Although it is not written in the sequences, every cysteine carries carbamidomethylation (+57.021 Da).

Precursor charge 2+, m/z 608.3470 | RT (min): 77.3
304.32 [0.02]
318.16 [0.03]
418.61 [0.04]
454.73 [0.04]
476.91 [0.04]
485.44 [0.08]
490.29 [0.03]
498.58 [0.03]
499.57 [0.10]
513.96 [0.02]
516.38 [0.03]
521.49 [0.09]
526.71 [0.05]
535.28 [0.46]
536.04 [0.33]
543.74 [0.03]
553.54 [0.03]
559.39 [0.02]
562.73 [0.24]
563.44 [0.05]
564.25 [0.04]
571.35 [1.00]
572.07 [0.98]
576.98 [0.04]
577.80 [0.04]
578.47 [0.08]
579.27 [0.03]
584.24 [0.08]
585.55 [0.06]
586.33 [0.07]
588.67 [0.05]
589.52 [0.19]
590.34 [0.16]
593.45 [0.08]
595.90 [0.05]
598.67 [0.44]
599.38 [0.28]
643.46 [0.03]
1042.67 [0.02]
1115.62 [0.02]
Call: unidentified
Neutral mass: 1214.679 Da

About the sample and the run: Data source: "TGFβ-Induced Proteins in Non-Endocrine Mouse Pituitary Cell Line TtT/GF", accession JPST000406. This one is from Mus musculus. Experimental condition: strain: TtT/GF; material: cultured cells; silac mix: vehicle (light) and SB431542 TGFβ receptor I inhibitor (heavy); fraction: fraction 21. Peptides were generated by digestion with trypsin. MS instrument: LTQ Orbitrap. Low-resolution MS/MS; allow 0.5 m/z on fragment masses.